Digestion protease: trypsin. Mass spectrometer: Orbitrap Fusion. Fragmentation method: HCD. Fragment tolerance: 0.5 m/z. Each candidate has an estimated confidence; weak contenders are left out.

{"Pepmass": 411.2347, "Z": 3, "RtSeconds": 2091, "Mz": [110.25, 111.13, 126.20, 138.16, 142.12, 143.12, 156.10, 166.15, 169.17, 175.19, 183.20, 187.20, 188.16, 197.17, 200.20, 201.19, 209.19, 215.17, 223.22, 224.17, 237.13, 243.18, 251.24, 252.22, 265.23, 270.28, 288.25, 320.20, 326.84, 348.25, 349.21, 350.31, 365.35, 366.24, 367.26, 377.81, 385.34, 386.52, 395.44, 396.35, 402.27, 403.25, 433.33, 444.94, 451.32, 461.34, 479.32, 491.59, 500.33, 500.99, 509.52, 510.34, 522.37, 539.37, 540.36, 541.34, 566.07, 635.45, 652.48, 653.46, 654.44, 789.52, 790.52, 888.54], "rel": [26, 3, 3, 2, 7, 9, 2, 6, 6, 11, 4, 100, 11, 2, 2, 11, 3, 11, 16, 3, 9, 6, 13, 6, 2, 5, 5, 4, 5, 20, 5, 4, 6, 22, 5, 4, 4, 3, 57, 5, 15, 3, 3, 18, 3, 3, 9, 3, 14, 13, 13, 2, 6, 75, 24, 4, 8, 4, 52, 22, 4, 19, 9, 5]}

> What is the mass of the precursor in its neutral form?
From (m/z − 1.00728) × 3 we get 1230.682 Da.

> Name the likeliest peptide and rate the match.
#1 TLEVHIHNLR: near certain

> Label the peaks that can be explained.
y(1) 175.19, y(2) 288.25, y(3) 402.27, y(4) 539.37, y(5) 652.48, y(5)^2 326.84, y(6) 789.52, y(6)^2 395.44, y(7) 888.54, y(7)^2 444.94, y(8)^2 509.52, y(9)^2 566.07, b(2) 215.17, y(4)-NH3 522.37, y(5)-NH3 635.45, y(8)-H2O^2 500.33, b(2)-H2O 197.17, a(2) 187.20, imm H 110.25, y(3)+i 403.25, y(4)+i 540.36, y(5)+i 653.46, y(6)+i 790.52

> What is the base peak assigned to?
The peak at m/z 187.20 belongs to a(2), i.e. the first 2 residues (TL), charge 1+, minus CO.

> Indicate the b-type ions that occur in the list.
b2.